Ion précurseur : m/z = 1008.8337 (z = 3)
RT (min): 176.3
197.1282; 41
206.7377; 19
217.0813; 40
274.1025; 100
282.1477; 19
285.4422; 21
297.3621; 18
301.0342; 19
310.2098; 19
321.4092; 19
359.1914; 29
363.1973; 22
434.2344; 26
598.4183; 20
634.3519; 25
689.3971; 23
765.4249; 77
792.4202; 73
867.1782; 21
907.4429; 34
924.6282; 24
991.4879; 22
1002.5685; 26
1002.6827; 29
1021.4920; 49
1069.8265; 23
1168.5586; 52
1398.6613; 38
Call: SEGLPVLSAFGQLEAQTQFNDGTSLASTR
Conf.: fairly confident, 90%
Also possible: none found
Modifications: none
Elemental formula: C130H206N36O47
Matched intensity: 55%
Taxon: Chlorobaculum tepidum
Precursor neutral mass: 3023.479 Da
Residues whose order the peaks leave open: S1-E2, L4-Q18, G22-T23, S24-L25, S27-R29
Ions assigned: y3 (363.1973), y4 (434.2344), y6 (634.3519), y8 (792.4202), y9 (907.4429), y10 (1021.4920), y11 (1168.5586), b2 (217.0813), b3 (274.1025), internal PV (197.1282), internal LPV (310.2098), internal GTSL (359.1914)

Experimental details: Sample species: Chlorobaculum tepidum TLS. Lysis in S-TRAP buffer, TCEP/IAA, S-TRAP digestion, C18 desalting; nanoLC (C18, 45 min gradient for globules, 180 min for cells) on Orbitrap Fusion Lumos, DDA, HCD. Sample conditions: material: whole cell lysate; time: 20 hours post incubation. Protein cleavage by trypsin. MS2 fragmentation method: HCD.